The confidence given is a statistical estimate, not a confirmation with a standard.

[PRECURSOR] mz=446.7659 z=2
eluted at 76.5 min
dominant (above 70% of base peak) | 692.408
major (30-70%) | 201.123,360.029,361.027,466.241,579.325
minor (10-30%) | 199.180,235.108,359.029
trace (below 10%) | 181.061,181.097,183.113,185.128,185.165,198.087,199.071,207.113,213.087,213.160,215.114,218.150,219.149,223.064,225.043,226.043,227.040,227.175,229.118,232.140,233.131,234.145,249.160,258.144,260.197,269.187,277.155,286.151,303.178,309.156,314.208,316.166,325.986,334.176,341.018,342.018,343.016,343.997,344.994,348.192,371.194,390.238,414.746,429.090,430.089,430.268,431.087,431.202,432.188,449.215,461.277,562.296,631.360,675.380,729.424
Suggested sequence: TVIIYAGR
How sure: high
Runners-up: nothing close
Mods: none | Matched intensity: 65% | Backbone bonds with an ion: 5 of 7 | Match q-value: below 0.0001 | Organism: Chlorobaculum tepidum | Observed mass: 891.517 Da | Order taken from the database: T1-V2, G7-R8
Peak labels: [(183.113, "b2-H2O"), (185.165, "internal VI-CO"), (199.180, "internal II-CO"), (201.123, "b2"), (207.113, "internal YA-CO"), (213.160, "internal VI"), (215.114, "y2-NH3"), (227.175, "internal II"), (232.140, "y2"), (235.108, "internal YA"), (249.160, "internal IY-CO"), (277.155, "internal IY"), (286.151, "y3-NH3"), (303.178, "y3"), (314.208, "b3"), (348.192, "internal IYA"), (390.238, "internal IIY"), (449.215, "y4-NH3"), (461.277, "internal IIYA"), (466.241, "y4"), (562.296, "y5-NH3"), (579.325, "y5"), (675.380, "y6-NH3"), (692.408, "y6")]

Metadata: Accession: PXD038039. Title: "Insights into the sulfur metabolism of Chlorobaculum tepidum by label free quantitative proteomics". The material is from Chlorobaculum tepidum TLS. Sample details: material: whole cell lysate; time: 20 hours post incubation. The proteins underwent trypsin digestion. Fragmentation | HCD.